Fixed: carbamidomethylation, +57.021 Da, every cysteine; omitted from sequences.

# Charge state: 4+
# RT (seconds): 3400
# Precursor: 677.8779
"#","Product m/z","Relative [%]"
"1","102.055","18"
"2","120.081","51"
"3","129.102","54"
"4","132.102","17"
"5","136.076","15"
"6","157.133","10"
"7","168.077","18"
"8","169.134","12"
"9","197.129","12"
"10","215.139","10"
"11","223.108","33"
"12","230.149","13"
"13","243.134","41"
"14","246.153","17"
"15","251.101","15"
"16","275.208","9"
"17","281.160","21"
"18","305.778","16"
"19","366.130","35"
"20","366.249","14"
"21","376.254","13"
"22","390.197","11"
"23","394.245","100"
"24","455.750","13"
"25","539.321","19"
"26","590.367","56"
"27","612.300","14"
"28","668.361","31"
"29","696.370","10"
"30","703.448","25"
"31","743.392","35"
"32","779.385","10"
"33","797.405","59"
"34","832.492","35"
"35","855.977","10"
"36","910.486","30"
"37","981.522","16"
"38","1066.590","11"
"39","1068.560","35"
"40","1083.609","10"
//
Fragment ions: imm(E) (102.055) | imm(F) (120.081) | y1-18 (129.102) | imm(Y) (136.076) | b2-18 (168.077) | PV-28 internal (169.134) | PV internal (197.129) | LE-28 internal (215.139) | TK internal (230.149) | LE internal (243.134) | y2 (275.208) | b3-18 (281.160) | y3 (376.254) | y6-18^2 (390.197) | b4-18 (394.245) | y7^2 (455.750) | y4 (539.321) | b6-18 (590.367) | y5 (668.361) | b7-18 (703.448) | y6-18 (779.385) | y6 (797.405) | b8 (832.492) | b16-17^2 (855.977) | y7 (910.486) | y8 (981.522) | b10 (1066.590) | y9 (1068.560)
Suggested sequence: QGLLPVLE[Dehydrated]SFKVSFLSALEEYTKK, probability 0.15 / QGLLPVLESFKVS[Dehydrated]FLSALEEYTKK, probability 0.10 / QGLLPVLES[Dehydrated]FKVSFLSALEEYTKK, probability 0.10 / other, probability 0.65

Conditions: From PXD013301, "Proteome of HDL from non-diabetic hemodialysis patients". Taxon: Homo sapiens. Sample conditions: material: HDL from plasma; clinical group: hemodialysis, non-diabetic. Proteolytic enzyme: trypsin. The mass spectrometer was Q Exactive.